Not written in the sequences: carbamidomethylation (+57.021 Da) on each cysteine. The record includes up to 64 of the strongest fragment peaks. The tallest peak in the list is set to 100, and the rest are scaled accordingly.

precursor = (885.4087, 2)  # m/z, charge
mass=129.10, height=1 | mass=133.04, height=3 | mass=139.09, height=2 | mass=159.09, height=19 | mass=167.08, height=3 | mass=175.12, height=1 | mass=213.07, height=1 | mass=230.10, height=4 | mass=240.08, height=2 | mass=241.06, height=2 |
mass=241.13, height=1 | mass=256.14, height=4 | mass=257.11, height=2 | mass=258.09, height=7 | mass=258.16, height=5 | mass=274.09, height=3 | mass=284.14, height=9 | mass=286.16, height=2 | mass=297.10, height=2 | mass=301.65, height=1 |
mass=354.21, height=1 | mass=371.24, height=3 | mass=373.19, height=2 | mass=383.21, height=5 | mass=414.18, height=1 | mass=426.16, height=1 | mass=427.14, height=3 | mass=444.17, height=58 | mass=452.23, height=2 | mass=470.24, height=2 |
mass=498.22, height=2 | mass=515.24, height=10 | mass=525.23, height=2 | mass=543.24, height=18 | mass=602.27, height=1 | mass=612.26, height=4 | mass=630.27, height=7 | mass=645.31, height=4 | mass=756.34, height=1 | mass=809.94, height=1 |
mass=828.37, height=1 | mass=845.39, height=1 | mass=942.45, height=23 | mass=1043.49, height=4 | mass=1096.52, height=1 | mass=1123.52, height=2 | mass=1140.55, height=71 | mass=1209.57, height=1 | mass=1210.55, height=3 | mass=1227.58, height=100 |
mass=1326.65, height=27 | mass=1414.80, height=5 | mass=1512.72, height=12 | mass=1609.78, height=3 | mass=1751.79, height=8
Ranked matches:
1) CPWVSPTPAENCPVR [99%]
PTMs: only the fixed ones
Calculated monoisotopic mass: 1768.8025 Da
Intensity explained: 91%
Bond coverage: 11 of 14
Measured neutral mass: 1768.803 Da
Order not shown by the fragments: A9-E10, N11-C12, P13-V14
Peak assignments:
133.04 a1
159.09 immonium W
175.12 y1
230.10 a2
240.08 b2-18
256.14 internal-PW-28
258.09 b2
258.16 internal-WV-28
284.14 internal-PW
286.16 internal-WV
354.21 y3-17
371.24 y3
373.19 internal-WVS
383.21 internal-PWV
426.16 b3-18
444.17 b3
470.24 internal-PWVS
515.24 a4
525.23 b4-18
543.24 b4
602.27 a5
612.26 b5-18
630.27 b5
645.31 y5
828.37 b7
845.39 y7
942.45 y8
1043.49 y9
1123.52 y10-17
1140.55 y10
1209.57 y11-18
1210.55 y11-17
1227.58 y11
1326.65 y12
1512.72 y13
1609.78 y14

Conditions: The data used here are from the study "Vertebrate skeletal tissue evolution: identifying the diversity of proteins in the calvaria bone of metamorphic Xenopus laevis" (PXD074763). The material is from Xenopus laevis. Sample conditions: material: calvaria bone (frontoparietal); time: stage NF60 (metamorphic tadpole). The digestion used trypsin. The instrument was Q Exactive HF-X. Multiply charged fragments may be listed at their singly charged m/z, since the data were charge-deconvoluted.